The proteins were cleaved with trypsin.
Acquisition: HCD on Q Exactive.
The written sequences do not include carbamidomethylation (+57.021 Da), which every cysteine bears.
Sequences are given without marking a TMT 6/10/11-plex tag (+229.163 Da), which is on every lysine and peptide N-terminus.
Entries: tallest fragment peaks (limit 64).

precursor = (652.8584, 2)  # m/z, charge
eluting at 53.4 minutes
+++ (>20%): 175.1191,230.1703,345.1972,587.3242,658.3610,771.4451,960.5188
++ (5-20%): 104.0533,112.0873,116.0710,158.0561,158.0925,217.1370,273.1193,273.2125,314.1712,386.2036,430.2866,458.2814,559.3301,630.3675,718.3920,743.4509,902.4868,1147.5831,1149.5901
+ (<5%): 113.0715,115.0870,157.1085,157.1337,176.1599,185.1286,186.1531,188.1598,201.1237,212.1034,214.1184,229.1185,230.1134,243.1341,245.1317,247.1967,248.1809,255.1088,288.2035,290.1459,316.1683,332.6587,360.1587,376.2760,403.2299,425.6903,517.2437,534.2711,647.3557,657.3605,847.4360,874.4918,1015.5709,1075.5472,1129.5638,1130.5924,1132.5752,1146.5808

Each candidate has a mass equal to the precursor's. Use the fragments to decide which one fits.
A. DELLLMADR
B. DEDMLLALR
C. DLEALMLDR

DLEALMLDR, option C.

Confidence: 99%
Assigned peaks: 175.1191 y1 | 290.1459 y2 | 403.2299 y3 | 534.2711 y4 | 647.3557 y5 | 718.3920 y6 | 847.4360 y7 | 960.5188 y8 | 345.1972 b1 | 458.2814 b2 | 587.3242 b3 | 658.3610 b4 | 771.4451 b5 | 902.4868 b6 | 1015.5709 b7 | 1130.5924 b8 | 157.1085 y1-H2O | 158.0925 y1-NH3 | 273.1193 y2-NH3 | 386.2036 y3-NH3 | 517.2437 y4-NH3 | 430.2866 a2 | 559.3301 a3 | 630.3675 a4 | 743.4509 a5 | 874.4918 a6 | 157.1337 internal-AL-CO | 185.1286 internal-AL | 201.1237 internal-LD-CO | 217.1370 internal-LM-CO | 229.1185 internal-LD | 243.1341 internal-LE | 245.1317 internal-LM | 314.1712 internal-LEA | 316.1683 internal-ALM | 360.1587 internal-MLD | 104.0533 M immonium | 112.0873 R-NH3 immonium | 230.1703 whole tag